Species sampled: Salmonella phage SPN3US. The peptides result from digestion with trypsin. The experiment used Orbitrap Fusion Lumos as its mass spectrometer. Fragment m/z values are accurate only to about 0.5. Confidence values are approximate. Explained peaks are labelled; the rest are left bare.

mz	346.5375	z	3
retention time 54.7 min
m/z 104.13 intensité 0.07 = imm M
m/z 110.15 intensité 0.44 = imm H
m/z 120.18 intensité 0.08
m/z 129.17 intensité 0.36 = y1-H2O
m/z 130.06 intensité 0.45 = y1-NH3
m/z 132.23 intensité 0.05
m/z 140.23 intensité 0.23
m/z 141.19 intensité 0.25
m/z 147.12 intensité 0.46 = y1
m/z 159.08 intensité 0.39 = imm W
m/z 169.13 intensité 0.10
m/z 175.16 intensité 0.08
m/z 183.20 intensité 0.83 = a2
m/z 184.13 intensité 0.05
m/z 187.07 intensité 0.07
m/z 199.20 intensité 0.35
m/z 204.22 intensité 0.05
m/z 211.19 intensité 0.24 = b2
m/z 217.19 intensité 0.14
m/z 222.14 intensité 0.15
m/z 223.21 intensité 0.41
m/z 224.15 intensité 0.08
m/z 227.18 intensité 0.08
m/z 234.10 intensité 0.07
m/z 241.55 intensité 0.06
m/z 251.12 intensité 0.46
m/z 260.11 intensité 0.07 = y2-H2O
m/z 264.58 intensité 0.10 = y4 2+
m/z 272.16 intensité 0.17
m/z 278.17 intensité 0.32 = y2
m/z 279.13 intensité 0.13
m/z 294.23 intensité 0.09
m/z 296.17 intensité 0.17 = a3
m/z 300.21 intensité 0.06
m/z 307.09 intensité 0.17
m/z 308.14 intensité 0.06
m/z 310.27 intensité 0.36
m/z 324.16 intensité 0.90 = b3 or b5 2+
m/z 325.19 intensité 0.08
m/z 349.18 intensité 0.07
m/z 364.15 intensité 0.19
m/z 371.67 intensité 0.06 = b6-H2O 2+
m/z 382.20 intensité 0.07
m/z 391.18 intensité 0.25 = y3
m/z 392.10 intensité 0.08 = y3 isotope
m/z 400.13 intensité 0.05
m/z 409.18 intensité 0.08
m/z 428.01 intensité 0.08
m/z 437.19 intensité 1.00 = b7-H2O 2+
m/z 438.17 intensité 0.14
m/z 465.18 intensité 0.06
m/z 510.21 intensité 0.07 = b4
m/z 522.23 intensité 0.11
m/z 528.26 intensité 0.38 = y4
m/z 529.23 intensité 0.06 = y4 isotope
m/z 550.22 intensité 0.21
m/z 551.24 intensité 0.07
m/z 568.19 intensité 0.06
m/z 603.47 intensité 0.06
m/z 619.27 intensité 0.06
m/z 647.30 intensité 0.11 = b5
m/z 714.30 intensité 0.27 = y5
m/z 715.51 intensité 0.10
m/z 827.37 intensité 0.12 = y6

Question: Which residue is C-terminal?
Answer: The residue is lysine (K).

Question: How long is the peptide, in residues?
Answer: 8 residues.

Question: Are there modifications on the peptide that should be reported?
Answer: Modifications to report: none.

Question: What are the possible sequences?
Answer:
1. PILWHIMK - 99%

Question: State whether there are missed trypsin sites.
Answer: Zero.

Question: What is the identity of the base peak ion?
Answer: The signal at m/z 437.19 is annotated b7-H2O 2+: the first 7 residues (PILWHIM), charge 2+ after loss of water.

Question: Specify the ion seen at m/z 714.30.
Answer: Ion: y5. m/z: 714.30. Corresponds to the last 5 residues (WHIMK), charge 1+.